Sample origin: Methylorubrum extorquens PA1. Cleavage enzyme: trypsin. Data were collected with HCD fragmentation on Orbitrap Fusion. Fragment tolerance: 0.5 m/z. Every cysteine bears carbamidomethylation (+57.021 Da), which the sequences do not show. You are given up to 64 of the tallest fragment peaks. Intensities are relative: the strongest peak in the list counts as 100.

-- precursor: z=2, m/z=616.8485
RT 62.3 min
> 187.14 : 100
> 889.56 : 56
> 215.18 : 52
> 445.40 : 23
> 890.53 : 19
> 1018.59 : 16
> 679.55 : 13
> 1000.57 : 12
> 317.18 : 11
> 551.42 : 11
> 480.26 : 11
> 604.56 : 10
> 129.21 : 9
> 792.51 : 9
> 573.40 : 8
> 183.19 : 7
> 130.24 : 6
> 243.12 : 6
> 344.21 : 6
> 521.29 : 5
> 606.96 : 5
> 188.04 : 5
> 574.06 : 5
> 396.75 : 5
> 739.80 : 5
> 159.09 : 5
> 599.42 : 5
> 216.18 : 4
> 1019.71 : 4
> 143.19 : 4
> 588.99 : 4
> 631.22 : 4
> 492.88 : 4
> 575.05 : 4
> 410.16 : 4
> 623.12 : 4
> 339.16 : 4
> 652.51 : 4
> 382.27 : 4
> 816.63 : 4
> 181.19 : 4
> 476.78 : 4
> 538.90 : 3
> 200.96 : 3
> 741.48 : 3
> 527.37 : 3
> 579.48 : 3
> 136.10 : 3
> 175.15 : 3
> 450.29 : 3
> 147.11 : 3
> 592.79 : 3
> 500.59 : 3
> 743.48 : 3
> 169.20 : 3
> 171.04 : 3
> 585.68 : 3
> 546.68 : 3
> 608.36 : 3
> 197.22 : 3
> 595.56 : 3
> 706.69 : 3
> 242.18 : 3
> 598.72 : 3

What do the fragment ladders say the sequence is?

The 2+ precursor at m/z 616.8485 corresponds to a neutral mass of 1231.682 Da.

y ladder from the C-terminus, baseline water + proton = 19.018:
y1 147.11: +128.09 = K/Q
y3 317.18: +170.07 = tentatively A + V, or G + L/I, order unknown
y4 480.26: +163.08 = Y
y5 551.42: +71.16 = A
y6 679.55: +128.13 = K/Q
y7 792.51: +112.96 = L/I
y8 889.56: +97.05 = P
y9 1018.59: +129.03 = E
Last y ion to MH+: 214.10 = tentatively D + V, or L/I + T, order unknown

From the N-terminus, the b series, with one proton (1.007) as its origin:
b2 215.18: +214.17 = tentatively D + V, or L/I + T, order unknown
b3 344.21: +129.03 = E

What the steps support is [214.17 Da]EPL(K/Q)AY[170.07 Da](K/Q); they leave the rest open. Mass does not tell L from I, so L stands for either.

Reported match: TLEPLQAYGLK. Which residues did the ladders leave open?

214.17 = TL (calculated 214.132)
170.07 = GL (calculated 170.106)
Peptide mass: 1231.681 Da (calculated).

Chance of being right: 0.99
Peaks accounted for:
147.11 y1
317.18 y3
480.26 y4
551.42 y5
679.55 y6
792.51 y7
396.75 y7++
889.56 y8
445.40 y8++
1018.59 y9
215.18 b2
344.21 b3
129.21 y1-H2O
242.18 y2-H2O
1000.57 y9-H2O
197.22 b2-H2O
187.14 a2
136.10 imm. Y
890.53 y8 M+1
1019.71 y9 M+1